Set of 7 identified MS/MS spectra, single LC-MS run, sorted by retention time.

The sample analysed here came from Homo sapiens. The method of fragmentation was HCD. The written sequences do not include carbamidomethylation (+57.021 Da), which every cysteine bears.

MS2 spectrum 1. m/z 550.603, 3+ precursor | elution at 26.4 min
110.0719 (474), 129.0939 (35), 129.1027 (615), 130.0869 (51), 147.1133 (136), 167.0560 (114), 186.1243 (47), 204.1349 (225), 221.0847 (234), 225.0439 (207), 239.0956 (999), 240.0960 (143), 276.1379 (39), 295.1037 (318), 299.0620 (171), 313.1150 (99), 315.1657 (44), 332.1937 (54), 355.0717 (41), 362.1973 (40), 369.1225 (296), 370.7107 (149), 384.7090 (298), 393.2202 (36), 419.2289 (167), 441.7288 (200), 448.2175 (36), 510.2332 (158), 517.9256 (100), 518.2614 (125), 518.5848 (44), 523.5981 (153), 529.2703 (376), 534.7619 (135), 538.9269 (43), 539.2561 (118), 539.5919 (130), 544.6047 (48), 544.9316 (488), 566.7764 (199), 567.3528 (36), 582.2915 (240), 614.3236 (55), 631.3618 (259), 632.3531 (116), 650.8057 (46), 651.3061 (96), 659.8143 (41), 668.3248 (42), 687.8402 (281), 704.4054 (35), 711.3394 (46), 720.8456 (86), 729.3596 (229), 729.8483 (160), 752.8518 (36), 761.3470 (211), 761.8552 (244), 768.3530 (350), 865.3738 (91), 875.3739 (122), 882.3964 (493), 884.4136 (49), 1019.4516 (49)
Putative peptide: KM[+15.9949]IELHNGEYSQGK (prob. 0.99)
Fragment assignments:
m/z 129.1027: y1-H2O
m/z 882.3964: y8
m/z 544.9316: precursor-NH3(3+)
m/z 110.0719: imm. H
m/z 529.2703: precursor-CH4SO(3+)
m/z 768.3530: y7
m/z 384.7090: b6(2+)
m/z 687.8402: y12(2+)
m/z 761.8552: y13(2+) isotope
m/z 582.2915: y5
m/z 729.3596: y13-CH4SO(2+)
m/z 204.1349: y2
m/z 761.3470: y13(2+)
m/z 441.7288: b7(2+)
m/z 566.7764: y10(2+)
m/z 419.2289: y4
m/z 510.2332: y9(2+)
m/z 147.1133: y1
m/z 534.7619: b9(2+)
m/z 518.2614: b4
m/z 651.3061: b11-NH3(2+)
m/z 865.3738: y8-NH3
m/z 614.3236: b5-NH3
m/z 332.1937: y3
m/z 130.0869: y1-NH3
m/z 1019.4516: y9
m/z 544.6047: precursor-H2O(3+)
m/z 186.1243: y2-H2O
m/z 711.3394: y6
m/z 650.8057: b11-H2O(2+)
m/z 315.1657: y3-NH3
m/z 659.8143: b11(2+)
m/z 276.1379: b2
m/z 567.3528: b5-CH4SO
m/z 752.8518: y13-NH3(2+)

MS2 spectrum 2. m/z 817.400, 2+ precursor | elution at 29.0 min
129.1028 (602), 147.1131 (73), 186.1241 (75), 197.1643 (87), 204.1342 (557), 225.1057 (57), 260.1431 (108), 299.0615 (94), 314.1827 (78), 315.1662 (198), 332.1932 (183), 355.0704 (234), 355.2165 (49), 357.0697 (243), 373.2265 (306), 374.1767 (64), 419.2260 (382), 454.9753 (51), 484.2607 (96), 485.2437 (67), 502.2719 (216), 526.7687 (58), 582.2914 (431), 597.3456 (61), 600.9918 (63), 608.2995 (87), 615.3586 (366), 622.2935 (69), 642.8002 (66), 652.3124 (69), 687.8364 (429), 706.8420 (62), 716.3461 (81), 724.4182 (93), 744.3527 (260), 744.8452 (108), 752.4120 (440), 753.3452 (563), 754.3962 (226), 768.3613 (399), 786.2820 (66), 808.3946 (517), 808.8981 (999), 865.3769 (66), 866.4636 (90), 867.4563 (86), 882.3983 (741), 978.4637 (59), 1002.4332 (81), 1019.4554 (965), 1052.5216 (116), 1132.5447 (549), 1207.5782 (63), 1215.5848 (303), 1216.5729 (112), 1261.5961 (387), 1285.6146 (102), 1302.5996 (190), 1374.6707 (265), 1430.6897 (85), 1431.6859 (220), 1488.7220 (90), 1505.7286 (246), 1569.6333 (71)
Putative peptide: KMIELHNGEYSQGK (prob. 0.99)
Fragment assignments:
m/z 808.8981: precursor-NH3(2+)
m/z 1019.4554: y9
m/z 882.3983: y8
m/z 129.1028: y1-H2O
m/z 753.3452: y13(2+)
m/z 204.1342: y2
m/z 1132.5447: y10
m/z 808.3946: precursor-H2O(2+)
m/z 752.4120: b6
m/z 582.2914: y5
m/z 687.8364: y12(2+)
m/z 768.3613: y7
m/z 1261.5961: y11
m/z 419.2260: y4
m/z 615.3586: b5
m/z 373.2265: b3
m/z 1215.5848: b10
m/z 1374.6707: y12
m/z 744.3527: b13(2+)
m/z 1505.7286: y13
m/z 502.2719: b4
m/z 315.1662: y3-NH3
m/z 1302.5996: b11
m/z 332.1932: y3
m/z 1052.5216: b9
m/z 744.8452: y13-NH3(2+)
m/z 260.1431: b2
m/z 484.2607: b4-H2O
m/z 724.4182: a6
m/z 866.4636: b7
m/z 608.2995: b10(2+)
m/z 1430.6897: b12
m/z 1002.4332: y9-NH3
m/z 314.1827: y3-H2O
m/z 186.1241: y2-H2O
m/z 147.1131: y1
m/z 622.2935: y11-H2O(2+)
m/z 485.2437: b4-NH3
m/z 865.3769: y8-NH3
m/z 642.8002: b11-H2O(2+)
m/z 374.1767: MIE internal
m/z 706.8420: b12-H2O(2+)
m/z 597.3456: b5-H2O
m/z 526.7687: b9(2+)
m/z 355.2165: b3-H2O

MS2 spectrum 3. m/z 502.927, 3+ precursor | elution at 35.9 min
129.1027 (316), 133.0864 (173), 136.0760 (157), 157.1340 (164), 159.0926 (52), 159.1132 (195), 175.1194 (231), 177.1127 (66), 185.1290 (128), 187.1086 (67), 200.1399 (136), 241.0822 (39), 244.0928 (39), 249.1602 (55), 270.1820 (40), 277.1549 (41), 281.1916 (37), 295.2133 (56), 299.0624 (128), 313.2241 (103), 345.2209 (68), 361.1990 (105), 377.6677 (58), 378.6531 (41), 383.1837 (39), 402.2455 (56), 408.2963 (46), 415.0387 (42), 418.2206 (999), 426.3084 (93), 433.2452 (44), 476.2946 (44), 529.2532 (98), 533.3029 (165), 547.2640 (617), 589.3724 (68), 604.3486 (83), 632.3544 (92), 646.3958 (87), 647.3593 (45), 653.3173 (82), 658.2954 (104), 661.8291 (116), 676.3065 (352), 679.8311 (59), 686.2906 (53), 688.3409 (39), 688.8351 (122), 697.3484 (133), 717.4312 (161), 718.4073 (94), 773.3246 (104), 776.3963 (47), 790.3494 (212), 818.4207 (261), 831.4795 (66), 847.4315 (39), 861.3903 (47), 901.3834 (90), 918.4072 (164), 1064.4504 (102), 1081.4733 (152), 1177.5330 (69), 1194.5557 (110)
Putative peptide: RRLYGANEEGWR (prob. 0.90)
Fragment assignments:
m/z 418.2206: y3
m/z 547.2640: y4
m/z 676.3065: y5
m/z 175.1194: y1
m/z 790.3494: y6
m/z 918.4072: y8
m/z 136.0760: imm. Y
m/z 1081.4733: y9
m/z 1194.5557: y10
m/z 361.1990: y2
m/z 658.2954: y5-H2O
m/z 773.3246: y6-NH3
m/z 1064.4504: y9-NH3
m/z 529.2532: y4-H2O
m/z 901.3834: y8-NH3
m/z 1177.5330: y10-NH3
m/z 249.1602: LY-CO internal
m/z 159.0926: imm. W
m/z 861.3903: y7
m/z 277.1549: LY internal
m/z 244.0928: NE internal

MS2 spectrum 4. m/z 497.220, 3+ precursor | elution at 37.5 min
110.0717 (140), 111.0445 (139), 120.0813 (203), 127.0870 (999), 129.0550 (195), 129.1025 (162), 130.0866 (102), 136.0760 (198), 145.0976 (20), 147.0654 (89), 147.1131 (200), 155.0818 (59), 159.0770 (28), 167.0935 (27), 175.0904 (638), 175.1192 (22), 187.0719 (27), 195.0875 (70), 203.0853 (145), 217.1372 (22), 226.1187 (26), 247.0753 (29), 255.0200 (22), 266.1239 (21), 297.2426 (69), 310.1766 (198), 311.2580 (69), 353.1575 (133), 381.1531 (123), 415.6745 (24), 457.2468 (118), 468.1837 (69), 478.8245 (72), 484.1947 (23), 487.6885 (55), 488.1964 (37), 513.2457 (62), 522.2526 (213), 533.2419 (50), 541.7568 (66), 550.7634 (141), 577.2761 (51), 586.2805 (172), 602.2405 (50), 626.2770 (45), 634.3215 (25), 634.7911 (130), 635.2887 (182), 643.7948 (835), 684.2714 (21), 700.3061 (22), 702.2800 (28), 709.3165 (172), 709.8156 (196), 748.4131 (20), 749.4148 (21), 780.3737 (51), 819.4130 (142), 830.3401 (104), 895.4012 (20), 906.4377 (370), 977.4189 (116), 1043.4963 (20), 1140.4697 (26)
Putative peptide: AMDAGHSSFQFYK picked at isotope +1 (prob. 0.90)
Fragment assignments:
m/z 643.7948: y11(2+)
m/z 175.0904: a2
m/z 906.4377: y7
m/z 522.2526: y8(2+)
m/z 120.0813: imm. F
m/z 147.1131: y1
m/z 310.1766: y2
m/z 136.0760: imm. Y
m/z 709.8156: y12(2+) isotope
m/z 635.2887: y11-H2O(2+) isotope
m/z 709.3165: y12(2+)
m/z 586.2805: y10(2+)
m/z 129.1025: y1-H2O
m/z 203.0853: b2
m/z 819.4130: y6
m/z 550.7634: y9(2+)
m/z 110.0717: imm. H
m/z 353.1575: AGHS internal
m/z 634.7911: y11-H2O(2+)
m/z 381.1531: DAGH internal
m/z 457.2468: y3
m/z 130.0866: y1-NH3
m/z 195.0875: GH internal
m/z 541.7568: y9-H2O(2+)
m/z 513.2457: y8-H2O(2+)
m/z 577.2761: y10-H2O(2+)
m/z 247.0753: MD internal
m/z 159.0770: DA-CO internal
m/z 167.0935: GH-CO internal
m/z 187.0719: DA internal
m/z 700.3061: y12-H2O(2+)
m/z 266.1239: AGH internal
m/z 1043.4963: y8

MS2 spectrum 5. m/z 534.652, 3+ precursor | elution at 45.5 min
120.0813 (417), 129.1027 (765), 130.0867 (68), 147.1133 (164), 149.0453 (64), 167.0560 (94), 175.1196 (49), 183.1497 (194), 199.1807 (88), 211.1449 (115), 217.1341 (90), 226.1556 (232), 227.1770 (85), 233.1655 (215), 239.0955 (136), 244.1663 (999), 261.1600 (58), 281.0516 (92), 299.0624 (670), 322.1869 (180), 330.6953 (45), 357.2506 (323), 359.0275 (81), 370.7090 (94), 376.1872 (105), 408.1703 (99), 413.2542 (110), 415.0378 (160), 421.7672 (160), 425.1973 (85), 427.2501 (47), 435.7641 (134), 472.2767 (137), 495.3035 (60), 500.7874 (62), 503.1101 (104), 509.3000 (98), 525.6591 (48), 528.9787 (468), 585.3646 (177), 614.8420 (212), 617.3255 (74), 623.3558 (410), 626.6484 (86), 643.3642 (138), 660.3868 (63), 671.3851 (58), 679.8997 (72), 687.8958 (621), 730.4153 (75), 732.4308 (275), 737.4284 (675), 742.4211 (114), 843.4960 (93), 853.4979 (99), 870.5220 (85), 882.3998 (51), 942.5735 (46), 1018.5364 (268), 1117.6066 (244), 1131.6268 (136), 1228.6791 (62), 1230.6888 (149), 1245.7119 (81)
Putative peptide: KVFREPLFLDLPK (prob. 0.99)
Fragment assignments:
m/z 244.1663: y2
m/z 129.1027: y1-H2O
m/z 737.4284: y12(2+)
m/z 687.8958: y11(2+)
m/z 528.9787: precursor-NH3(3+)
m/z 120.0813: imm. F
m/z 623.3558: b10(2+)
m/z 357.2506: y3
m/z 732.4308: y6
m/z 226.1556: y2-H2O
m/z 233.1655: LF-CO internal
m/z 614.8420: b10-NH3(2+)
m/z 322.1869: b5-NH3(2+)
m/z 585.3646: y5
m/z 147.1133: y1
m/z 643.3642: b5-NH3
m/z 472.2767: y4
m/z 435.7641: b7(2+)
m/z 211.1449: b2-NH3
m/z 376.1872: FLD internal
m/z 853.4979: b7-NH3
m/z 509.3000: b8(2+)
m/z 370.7090: b6-NH3(2+)
m/z 870.5220: b7
m/z 1245.7119: b10
m/z 679.8997: b11(2+)
m/z 130.0867: y1-NH3
m/z 660.3868: b5
m/z 1228.6791: b10-NH3
m/z 500.7874: b8-NH3(2+)
m/z 261.1600: LF internal
m/z 671.3851: b11-NH3(2+)
m/z 427.2501: b7-NH3(2+)
m/z 942.5735: y8
m/z 330.6953: b5(2+)

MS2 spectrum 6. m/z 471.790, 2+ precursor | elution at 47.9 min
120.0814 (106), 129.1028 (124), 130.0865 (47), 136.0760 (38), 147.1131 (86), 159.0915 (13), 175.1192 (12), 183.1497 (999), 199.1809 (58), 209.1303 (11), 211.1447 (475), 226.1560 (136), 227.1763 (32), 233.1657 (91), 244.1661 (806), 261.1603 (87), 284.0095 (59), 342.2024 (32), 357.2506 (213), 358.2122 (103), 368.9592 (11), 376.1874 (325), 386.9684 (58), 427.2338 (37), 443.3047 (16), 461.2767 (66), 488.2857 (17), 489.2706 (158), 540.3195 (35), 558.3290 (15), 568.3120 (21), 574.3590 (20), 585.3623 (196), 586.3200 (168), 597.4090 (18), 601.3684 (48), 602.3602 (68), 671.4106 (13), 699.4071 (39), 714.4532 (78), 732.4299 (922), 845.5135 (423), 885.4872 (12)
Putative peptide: PLFLDLPK (prob. 0.90)
Fragment assignments:
m/z 183.1497: a2
m/z 732.4299: y6
m/z 244.1661: y2
m/z 211.1447: b2
m/z 845.5135: y7
m/z 376.1874: FLD internal
m/z 357.2506: y3
m/z 585.3623: y5
m/z 586.3200: b5
m/z 489.2706: LFLD internal
m/z 226.1560: y2-H2O
m/z 129.1028: y1-H2O
m/z 120.0814: imm. F
m/z 358.2122: b3
m/z 233.1657: LF-CO internal
m/z 261.1603: LF internal
m/z 147.1131: y1
m/z 130.0865: y1-NH3
m/z 699.4071: b6
m/z 342.2024: LDL internal
m/z 568.3120: b5-H2O
m/z 558.3290: a5
m/z 671.4106: a6

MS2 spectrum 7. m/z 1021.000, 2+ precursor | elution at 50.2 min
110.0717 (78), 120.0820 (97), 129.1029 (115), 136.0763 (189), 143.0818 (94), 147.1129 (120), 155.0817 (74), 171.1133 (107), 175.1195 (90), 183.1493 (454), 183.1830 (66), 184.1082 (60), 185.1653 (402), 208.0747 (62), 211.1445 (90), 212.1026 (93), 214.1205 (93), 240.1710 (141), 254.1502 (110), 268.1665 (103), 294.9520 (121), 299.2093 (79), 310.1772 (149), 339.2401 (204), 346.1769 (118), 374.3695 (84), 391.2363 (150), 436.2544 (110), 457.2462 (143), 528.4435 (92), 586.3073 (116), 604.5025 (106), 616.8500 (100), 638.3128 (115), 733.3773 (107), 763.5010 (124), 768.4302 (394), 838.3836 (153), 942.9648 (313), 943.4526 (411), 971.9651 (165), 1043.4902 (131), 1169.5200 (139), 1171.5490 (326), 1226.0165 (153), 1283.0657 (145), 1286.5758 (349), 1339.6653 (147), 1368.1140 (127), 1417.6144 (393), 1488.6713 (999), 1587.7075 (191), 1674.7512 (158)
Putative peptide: VGPISVAMDAGHSSFQFYK (prob. 0.99)
Fragment assignments:
m/z 1488.6713: y13
m/z 183.1493: PI-CO internal
m/z 1417.6144: y12
m/z 1286.5758: y11
m/z 1171.5490: y10
m/z 942.9648: y17(2+)
m/z 1587.7075: y14
m/z 136.0763: imm. Y
m/z 1674.7512: y15
m/z 310.1772: y2
m/z 457.2462: y3
m/z 1043.4902: y8
m/z 147.1129: y1
m/z 129.1029: a2
m/z 254.1502: b3
m/z 436.2544: b5-H2O
m/z 171.1133: VA internal
m/z 268.1665: GPI internal
m/z 120.0820: imm. F
m/z 211.1445: PI internal
m/z 110.0717: imm. H
m/z 155.0817: GP internal